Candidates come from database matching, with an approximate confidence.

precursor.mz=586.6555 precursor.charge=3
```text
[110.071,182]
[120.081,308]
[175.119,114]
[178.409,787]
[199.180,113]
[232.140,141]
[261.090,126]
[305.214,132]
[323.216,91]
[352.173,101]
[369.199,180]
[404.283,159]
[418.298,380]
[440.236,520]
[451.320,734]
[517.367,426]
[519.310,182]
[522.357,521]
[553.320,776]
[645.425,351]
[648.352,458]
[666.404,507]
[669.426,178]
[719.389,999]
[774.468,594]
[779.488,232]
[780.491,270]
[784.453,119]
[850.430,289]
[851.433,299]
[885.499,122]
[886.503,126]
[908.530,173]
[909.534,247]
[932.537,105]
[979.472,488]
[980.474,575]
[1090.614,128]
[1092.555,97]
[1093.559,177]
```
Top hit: (tmtpro)-VDEAMELIIAHGR
How sure: high
Close rivals: none
Molecular formula: C70[13C]7H129N19[15N]2O23S
Monoisotopic mass: 1756.9466 Da
Error: -1.1 ppm
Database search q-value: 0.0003
Neutral mass: 1756.945 Da
Fragment matches: 110.07 -> imm. H | 175.12 -> y1+ | 232.14 -> y2+ | 261.09 -> ME internal | 305.21 -> tag ion | 352.17 -> y3-NH3+ | 369.20 -> y3+ | 404.28 -> b1+ | 440.24 -> y4+ | 519.31 -> b2+ | 553.32 -> y5+ | 648.35 -> b3+ | 666.40 -> y6+ | 719.39 -> b4+ | 779.49 -> y7+ | 850.43 -> b5+ | 851.43 -> b5+ 13C | 908.53 -> y8+ | 979.47 -> b6+ | 980.47 -> b6+ 13C | 1092.56 -> b7+

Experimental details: Biological source: Homo sapiens. Conditions of this sample: strain: HCT116; material: cell lysate; extract: soluble fraction after 48-58 °C heat gradient; multiplexed treatments: water control, O-acetyl-ADP-ribose, ADP-ribose, nicotinamide, NAD, AMP (1 mM each). Protein digestion was performed with trypsin. The spectra come from Orbitrap Fusion Lumos, and fragmentation was by HCD.